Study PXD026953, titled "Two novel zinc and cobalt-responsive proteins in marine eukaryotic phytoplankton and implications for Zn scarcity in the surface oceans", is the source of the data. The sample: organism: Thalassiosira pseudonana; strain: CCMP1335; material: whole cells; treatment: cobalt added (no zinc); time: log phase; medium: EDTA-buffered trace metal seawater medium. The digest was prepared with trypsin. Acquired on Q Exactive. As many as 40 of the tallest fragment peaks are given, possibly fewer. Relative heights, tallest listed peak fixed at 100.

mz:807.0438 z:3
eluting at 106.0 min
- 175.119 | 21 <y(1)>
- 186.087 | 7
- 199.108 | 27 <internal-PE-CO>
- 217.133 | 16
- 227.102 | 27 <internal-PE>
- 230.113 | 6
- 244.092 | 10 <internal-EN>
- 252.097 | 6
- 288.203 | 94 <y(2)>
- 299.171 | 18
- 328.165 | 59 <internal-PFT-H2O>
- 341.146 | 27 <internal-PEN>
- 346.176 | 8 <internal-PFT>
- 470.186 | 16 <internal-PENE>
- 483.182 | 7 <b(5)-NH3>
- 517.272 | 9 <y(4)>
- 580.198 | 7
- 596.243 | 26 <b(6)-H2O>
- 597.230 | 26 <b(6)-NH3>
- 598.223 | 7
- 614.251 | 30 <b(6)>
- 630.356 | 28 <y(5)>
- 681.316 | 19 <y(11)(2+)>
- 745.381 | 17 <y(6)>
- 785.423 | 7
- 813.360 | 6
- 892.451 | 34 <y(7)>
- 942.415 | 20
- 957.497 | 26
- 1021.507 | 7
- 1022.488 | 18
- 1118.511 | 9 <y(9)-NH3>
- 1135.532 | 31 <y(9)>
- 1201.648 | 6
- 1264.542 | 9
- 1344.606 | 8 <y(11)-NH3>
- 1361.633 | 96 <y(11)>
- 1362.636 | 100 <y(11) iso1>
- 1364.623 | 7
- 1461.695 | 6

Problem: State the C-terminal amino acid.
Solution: R, that is, arginine.

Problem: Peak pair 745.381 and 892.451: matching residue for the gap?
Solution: The match is phenylalanine (F): gap 147.070, residue mass 147.068.

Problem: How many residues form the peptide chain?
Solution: A total of 21 residues.

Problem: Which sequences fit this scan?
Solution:
#1 QAENGNPFTVPENEFDLNDIR (high, 99%)

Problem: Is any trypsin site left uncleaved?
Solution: No missed cleavages.